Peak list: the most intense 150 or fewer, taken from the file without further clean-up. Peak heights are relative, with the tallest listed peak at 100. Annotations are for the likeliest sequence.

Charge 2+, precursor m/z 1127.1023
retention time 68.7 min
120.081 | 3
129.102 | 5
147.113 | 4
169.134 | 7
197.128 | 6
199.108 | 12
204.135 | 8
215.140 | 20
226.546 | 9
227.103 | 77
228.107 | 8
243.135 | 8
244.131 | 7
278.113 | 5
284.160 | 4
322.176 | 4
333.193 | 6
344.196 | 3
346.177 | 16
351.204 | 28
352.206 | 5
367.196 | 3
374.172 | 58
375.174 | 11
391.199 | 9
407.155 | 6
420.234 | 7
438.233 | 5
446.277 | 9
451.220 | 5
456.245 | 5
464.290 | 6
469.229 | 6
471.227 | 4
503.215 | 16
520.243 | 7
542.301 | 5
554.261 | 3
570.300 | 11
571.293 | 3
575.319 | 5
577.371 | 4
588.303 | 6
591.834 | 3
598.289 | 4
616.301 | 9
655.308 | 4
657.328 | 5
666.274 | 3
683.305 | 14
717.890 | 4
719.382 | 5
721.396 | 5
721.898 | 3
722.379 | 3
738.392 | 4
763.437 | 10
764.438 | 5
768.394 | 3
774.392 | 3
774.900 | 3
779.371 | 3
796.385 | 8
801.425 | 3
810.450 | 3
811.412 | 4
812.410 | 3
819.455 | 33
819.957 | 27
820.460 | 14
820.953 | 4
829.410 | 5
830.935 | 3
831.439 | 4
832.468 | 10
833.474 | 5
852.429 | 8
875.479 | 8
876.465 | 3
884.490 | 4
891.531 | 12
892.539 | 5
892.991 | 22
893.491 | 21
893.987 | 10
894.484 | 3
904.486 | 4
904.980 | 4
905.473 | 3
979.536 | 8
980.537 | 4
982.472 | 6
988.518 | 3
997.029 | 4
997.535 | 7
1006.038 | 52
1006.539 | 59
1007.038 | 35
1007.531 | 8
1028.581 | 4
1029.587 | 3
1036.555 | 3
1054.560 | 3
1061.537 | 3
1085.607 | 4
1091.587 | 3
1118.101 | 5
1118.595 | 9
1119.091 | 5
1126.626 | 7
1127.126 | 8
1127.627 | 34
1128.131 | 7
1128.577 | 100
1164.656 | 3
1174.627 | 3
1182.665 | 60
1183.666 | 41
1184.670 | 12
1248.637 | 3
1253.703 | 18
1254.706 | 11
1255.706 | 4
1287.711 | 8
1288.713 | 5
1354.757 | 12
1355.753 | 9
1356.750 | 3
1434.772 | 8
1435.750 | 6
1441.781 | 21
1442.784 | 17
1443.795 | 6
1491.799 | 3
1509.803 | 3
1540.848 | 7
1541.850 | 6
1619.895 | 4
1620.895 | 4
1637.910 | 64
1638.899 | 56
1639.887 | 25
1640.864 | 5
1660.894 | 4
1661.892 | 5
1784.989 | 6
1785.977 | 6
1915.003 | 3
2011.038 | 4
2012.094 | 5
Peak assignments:
imm. F: 120.081
y1-H2O: 129.102
y1: 147.113
internal PV-CO: 169.134
internal PV: 197.128
internal PE-CO: 199.108
y2: 204.135
a2: 215.140
internal PE: 227.103
internal PE M+1: 228.107
b2: 243.135
internal PVS: 284.160
b3-H2O: 322.176
y3-H2O: 333.193
internal FPV: 344.196
y3: 351.204
y3 M+1: 352.206
internal PEF: 374.172
internal PEF M+1: 375.174
internal PGHK: 420.234
y4-H2O: 446.277
b4-H2O: 451.220
internal PVSTA: 456.245
y4: 464.290
b4: 469.229
internal PEFP: 471.227
y5: 577.371
a5: 588.303
y11^2: 591.834
b5-H2O: 598.289
b5: 616.301
internal PEFPVS: 657.328
y14^2: 721.396
y14^2 M+1: 721.898
y7: 763.437
y7 M+1: 764.438
b15^2: 774.392
b15^2 M+1: 774.900
y16-H2O^2: 810.450
y16^2: 819.455
y16^2 M+1: 819.957
y16^2 M+2: 820.460
y8: 891.531
y8 M+1: 892.539
y17^2: 892.991
y17^2 M+1: 893.491
y17^2 M+2: 893.987
y17^2 M+3: 894.484
y19-H2O^2: 997.029
y19-NH3^2: 997.535
y19^2: 1006.038
y19^2 M+1: 1006.539
y19^2 M+2: 1007.038
y19^2 M+3: 1007.531
y9: 1028.581
y9 M+1: 1029.587
y10: 1085.607
precursor-H2O^2: 1118.101
precursor-NH3^2: 1118.595
precursor-NH3^2 M+1: 1119.091
y11-H2O: 1164.656
y11: 1182.665
y11 M+1: 1183.666
y11 M+2: 1184.670
y12: 1253.703
y12 M+1: 1254.706
y12 M+2: 1255.706
y13: 1354.757
y13 M+1: 1355.753
y13 M+2: 1356.750
y14: 1441.781
y14 M+1: 1442.784
y14 M+2: 1443.795
y15: 1540.848
y15 M+1: 1541.850
y16-H2O: 1619.895
y16-H2O M+1: 1620.895
y16: 1637.910
y17: 1784.989
Putative IDs: {"EIPEFPVSTAPGHKGELIFGK": "secure, 99%"}
Mods: none
Formula: C105H161N25O30
Intensity explained: 64%
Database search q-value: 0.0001
From protein: Purine nucleoside phosphorylase (Ferpe_0172, H9U9Y0)
Precursor neutral mass: 2252.190 Da
Residues whose order the peaks leave open: E1-I2, P3-E4

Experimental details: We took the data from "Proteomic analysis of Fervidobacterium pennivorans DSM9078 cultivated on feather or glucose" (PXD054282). The origin of the sample is Fervidobacterium pennivorans DSM 9078. Conditions of this sample: strain: DSM 9078; genome: CP003260. The sample was digested using trypsin. What were the spectra measured on? Orbitrap Exploris 480.